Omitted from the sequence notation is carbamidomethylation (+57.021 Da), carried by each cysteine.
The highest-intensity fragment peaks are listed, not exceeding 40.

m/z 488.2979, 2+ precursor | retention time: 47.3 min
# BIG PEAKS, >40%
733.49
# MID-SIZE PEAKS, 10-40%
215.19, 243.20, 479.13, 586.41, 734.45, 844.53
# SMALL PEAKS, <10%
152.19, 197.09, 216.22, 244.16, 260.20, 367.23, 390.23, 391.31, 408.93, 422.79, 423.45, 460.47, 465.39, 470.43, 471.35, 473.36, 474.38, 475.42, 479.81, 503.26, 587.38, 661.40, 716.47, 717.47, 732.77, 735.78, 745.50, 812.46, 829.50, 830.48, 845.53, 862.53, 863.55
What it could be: {"LEFLKNVL": "99%"}
Elemental formula: C47H78N10O12
Theoretical neutral mass: 974.5801 Da
Precursor error: +1.2 ppm
Cleavages seen: 6 of 7
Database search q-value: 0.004
Peak assignments:
  215.19 a2
  243.20 b2
  367.23 y6²⁺
  390.23 b3
  391.31 b3 13C
  473.36 y4
  474.38 y4 13C
  479.13 prec-H2O²⁺
  503.26 b4
  586.41 y5
  587.38 y5 13C
  716.47 y6-NH3
  733.49 y6
  734.45 y6 13C
  745.50 b6
  844.53 b7
  862.53 y7
  863.55 y7 13C

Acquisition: Experimental condition: run type: standard; material: synthetic tryptic peptide pool. Instrument = Orbitrap Fusion ETD; fragmentation = CID. The fragment scans are low resolution (about ±0.5 m/z). These are synthetic peptides, not a digest.